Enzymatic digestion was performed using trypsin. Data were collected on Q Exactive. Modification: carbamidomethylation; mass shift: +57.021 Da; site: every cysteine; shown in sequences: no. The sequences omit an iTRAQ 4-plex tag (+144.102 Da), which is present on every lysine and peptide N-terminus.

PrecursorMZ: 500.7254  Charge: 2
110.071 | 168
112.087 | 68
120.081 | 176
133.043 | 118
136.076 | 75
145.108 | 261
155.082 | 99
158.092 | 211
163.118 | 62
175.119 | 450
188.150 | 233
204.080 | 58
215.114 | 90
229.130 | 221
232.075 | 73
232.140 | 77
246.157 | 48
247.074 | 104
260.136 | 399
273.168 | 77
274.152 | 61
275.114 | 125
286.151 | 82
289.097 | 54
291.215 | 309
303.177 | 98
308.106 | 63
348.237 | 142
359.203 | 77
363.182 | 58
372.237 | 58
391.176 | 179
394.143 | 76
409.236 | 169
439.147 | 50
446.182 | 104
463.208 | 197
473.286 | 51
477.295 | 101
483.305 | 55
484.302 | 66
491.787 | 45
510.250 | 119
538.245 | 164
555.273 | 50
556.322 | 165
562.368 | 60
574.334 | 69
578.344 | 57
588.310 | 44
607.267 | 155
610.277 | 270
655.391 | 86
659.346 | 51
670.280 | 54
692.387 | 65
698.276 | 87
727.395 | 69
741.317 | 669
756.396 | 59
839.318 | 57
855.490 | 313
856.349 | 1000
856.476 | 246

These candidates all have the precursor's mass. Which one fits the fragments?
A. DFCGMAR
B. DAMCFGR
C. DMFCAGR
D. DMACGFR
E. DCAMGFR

Candidate C, DMFCAGR.

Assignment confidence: 0.99
Annotated peaks:
175.119  y1+
232.140  y2+
303.177  y3+
463.208  y4+
610.277  y5+
741.317  y6+
260.136  b1+
391.176  b2+
538.245  b3+
698.276  b4+
158.092  y1-NH3+
215.114  y2-NH3+
286.151  y3-NH3+
446.182  y4-NH3+
363.182  a2+
510.250  a3+
670.280  a4+
289.097  internal-CAG
439.147  internal-MFC
112.087  immonium R-NH3
120.081  immonium F
133.043  immonium C(cam)
145.108  intact tag